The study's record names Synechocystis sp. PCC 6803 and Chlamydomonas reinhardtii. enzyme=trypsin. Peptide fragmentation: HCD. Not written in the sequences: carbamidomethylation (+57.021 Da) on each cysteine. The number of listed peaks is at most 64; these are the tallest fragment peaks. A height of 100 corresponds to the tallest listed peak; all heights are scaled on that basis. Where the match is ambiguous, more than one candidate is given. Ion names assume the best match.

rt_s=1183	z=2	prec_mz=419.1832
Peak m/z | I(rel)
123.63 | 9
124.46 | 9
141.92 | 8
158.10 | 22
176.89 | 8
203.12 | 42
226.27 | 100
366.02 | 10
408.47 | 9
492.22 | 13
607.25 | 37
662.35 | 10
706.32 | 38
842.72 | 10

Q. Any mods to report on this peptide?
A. No, nothing to report.

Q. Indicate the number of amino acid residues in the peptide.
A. The peptide is 7 residues long.

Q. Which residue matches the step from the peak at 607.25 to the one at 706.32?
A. For a gap of 99.07, the match is valine (V), with residue mass 99.07.

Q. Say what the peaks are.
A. 203.12 is a2, 492.22 is y4, 607.25 is y5, 706.32 is y6

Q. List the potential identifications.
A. MVDCNAK (0.98)